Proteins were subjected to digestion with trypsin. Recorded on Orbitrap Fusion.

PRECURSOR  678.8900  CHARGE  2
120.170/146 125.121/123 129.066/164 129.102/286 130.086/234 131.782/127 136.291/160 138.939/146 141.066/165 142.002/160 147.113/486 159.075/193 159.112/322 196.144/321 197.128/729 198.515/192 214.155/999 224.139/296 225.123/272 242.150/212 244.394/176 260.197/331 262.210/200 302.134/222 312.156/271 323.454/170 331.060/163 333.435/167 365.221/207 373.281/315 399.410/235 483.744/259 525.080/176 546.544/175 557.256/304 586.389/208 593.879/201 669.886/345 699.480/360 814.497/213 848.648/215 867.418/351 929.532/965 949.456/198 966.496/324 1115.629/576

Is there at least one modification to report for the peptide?
No, none to report.

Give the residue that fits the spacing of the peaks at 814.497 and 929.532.
A difference of 115.035 is observed; it matches aspartate (D), residue mass 115.027.

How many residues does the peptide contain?
A total of 12 residues.

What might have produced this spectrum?
QLSVDDLNVLIK
Conf.: 99%

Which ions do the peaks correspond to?
y1-H2O (129.102), y1-NH3 (130.086), y1 (147.113), a2 (214.155), b2-H2O (224.139), b2-NH3 (225.123), b2 (242.150), y2 (260.197), int(SVD) (302.134), b3-NH3 (312.156), y3 (373.281), y5 (586.389), precursor-H2O^2 (669.886), y6 (699.480), y7 (814.497), b8-H2O (867.418), y8 (929.532), b9-H2O (966.496), y10 (1115.629)

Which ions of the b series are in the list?
b2.

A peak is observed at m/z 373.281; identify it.
The ion observed at m/z 373.281 is y3. It represents the last 3 residues (LIK), charge 1+.